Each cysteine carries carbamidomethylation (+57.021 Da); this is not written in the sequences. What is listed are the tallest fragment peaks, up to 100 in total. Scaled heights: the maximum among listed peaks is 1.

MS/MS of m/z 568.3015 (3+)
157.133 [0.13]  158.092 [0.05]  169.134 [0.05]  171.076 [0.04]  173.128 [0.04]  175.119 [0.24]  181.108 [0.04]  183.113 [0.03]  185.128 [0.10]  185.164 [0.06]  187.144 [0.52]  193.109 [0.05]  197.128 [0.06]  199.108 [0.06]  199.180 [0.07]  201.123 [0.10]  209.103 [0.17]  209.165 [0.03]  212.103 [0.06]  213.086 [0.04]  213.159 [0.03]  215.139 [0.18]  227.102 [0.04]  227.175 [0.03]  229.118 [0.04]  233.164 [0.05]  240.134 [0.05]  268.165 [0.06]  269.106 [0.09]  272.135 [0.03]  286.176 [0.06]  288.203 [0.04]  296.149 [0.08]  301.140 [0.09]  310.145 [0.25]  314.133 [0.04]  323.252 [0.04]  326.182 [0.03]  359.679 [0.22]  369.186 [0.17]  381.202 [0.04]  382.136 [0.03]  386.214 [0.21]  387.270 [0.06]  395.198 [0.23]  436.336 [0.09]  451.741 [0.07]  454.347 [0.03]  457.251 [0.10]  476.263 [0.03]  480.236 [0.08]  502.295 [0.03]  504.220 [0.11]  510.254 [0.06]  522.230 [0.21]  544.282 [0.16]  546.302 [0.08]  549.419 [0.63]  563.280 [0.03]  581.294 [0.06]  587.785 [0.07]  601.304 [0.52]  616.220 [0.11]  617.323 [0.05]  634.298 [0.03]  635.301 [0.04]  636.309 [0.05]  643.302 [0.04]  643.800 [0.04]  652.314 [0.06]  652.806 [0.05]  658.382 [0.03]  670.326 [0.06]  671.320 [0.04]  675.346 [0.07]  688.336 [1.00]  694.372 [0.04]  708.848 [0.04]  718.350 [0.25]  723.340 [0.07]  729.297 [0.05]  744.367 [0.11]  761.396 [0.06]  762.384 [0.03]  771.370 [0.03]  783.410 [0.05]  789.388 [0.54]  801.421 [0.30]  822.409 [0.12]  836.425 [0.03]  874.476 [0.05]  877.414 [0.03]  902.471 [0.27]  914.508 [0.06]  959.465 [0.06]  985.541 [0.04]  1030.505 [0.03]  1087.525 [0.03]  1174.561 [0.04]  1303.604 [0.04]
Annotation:
mz,ion
175.119,y1+
386.214,y3+
457.251,y4+
544.282,y5+
601.304,y6+
688.336,y7+
801.421,y8+
914.508,y9+
985.541,y10+
783.410,y16++
209.103,b2+
522.230,b5+
310.145,b6++
718.350,b7+
359.679,b7++
789.388,b8+
395.198,b8++
902.471,b9+
451.741,b9++
158.092,y1-NH3+
272.135,y2-NH3+
369.186,y3-NH3+
670.326,y7-H2O+
504.220,b5-H2O+
301.140,b6-H2O++
771.370,b8-H2O+
181.108,a2+
761.396,a8+
874.476,a9+
157.133,internal AL-CO
169.134,internal PV-CO
173.128,internal LS-CO
183.113,internal LS-H2O
185.128,internal AL
197.128,internal PV
199.108,internal TP
199.180,internal LL-CO
201.123,internal LS
212.103,internal PN
213.086,internal PD
227.175,internal LL
268.165,internal PVA
314.133,internal PDT
510.254,internal PDTPV
581.294,internal PDTPVA
Candidate: HAPDTPVALLSGSAPNR
Confidence in the match: 99%
Modifications: none
Intensity explained: 62%
Cleavages seen: 13 of 16
Protein match: DNA-binding response regulator, LuxR family (SPO0161, Q5LWW0)
Protein positions: 71-87
Organism: Ruegeria pomeroyi
Precursor neutral mass: 1701.883 Da
Order not fixed by the main ion series: P3-T5, P15-N16

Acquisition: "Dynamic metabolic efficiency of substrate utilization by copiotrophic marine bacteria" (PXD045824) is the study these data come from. The study's record names Alteromonas macleodii and Ruegeria pomeroyi DSS-3. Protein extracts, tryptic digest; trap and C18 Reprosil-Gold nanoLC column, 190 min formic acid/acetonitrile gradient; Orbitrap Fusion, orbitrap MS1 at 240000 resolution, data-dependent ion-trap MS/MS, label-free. Recorded for this sample: strain: DSS-3; material: cells; medium: acetate. Digest: trypsin. Mass spectrometer: Orbitrap Fusion.